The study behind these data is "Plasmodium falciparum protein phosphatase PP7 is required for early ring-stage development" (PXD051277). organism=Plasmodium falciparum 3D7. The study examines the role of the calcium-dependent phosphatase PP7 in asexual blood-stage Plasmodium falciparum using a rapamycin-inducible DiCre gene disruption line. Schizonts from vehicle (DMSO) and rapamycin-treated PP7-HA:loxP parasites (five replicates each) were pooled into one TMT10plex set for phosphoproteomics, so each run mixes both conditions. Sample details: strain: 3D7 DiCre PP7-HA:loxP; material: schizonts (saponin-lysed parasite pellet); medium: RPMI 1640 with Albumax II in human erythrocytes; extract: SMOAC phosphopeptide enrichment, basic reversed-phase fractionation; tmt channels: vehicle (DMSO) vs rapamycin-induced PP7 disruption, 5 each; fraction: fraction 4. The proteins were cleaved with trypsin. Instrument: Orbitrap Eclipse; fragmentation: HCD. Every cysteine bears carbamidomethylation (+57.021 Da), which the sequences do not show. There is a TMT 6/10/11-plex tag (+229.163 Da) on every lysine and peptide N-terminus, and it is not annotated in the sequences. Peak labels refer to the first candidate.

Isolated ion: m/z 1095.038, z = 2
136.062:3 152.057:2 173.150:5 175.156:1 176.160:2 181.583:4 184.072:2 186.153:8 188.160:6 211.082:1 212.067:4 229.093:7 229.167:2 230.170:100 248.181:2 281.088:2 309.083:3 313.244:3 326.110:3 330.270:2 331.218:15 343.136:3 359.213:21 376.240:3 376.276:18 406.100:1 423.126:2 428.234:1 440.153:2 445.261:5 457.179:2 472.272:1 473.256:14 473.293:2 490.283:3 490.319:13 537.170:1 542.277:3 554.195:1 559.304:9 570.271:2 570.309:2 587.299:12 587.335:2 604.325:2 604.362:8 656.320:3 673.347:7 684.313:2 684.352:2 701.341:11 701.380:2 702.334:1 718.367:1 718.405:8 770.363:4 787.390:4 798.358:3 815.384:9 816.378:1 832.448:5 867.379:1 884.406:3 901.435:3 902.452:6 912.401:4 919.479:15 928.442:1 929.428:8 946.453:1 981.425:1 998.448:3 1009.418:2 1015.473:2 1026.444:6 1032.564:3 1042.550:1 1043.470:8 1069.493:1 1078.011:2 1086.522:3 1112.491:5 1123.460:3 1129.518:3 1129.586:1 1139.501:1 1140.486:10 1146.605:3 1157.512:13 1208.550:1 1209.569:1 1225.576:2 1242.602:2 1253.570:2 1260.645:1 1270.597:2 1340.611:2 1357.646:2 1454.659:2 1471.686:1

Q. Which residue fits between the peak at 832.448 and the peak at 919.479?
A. Peak-to-peak difference 87.031; matches serine (S), residue mass 87.032.

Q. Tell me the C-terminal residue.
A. Lysine, K.

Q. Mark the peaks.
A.
376.28: y1
490.32: y2
604.36: y3
718.41: y4
832.45: y5
919.48: y6
1032.56: y7
1146.61: y8
1260.65: y9
359.21: b1
473.26: b2
587.30: b3
701.34: b4
815.38: b5
929.43: b6
1043.47: b7
1157.51: b8
1270.60: b9
473.29: y2-NH3
587.34: y3-NH3
701.38: y4-NH3
902.45: y6-NH3
1129.59: y8-NH3
570.27: b3-NH3
684.31: b4-NH3
798.36: b5-NH3
912.40: b6-NH3
1026.44: b7-NH3
1139.50: b8-H2O
1140.49: b8-NH3
1253.57: b9-NH3
1340.61: b10-NH3
1454.66: b11-NH3
331.22: a1
445.26: a2
559.30: a3
673.35: a4
787.39: a5
901.44: a6
1015.47: a7
1129.52: a8
1242.60: a9
1086.52: parent-NH3++
229.09: internal NN
343.14: internal NNN
457.18: internal NNNN
230.17: whole tag

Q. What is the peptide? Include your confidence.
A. ENNNNNNNISNNNNK, 0.99

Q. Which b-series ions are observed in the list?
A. b1, b2, b3, b4, b5, b6, b7, b8 and b9.

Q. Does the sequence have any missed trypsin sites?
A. Zero.

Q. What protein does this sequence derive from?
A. Uncharacterized protein (PF3D7_0515400, C0H4E0), residues 342 to 356.

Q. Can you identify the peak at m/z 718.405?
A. The peak at m/z 718.405 is assigned to y4, which represents the last 4 residues (NNNK), charge 1+.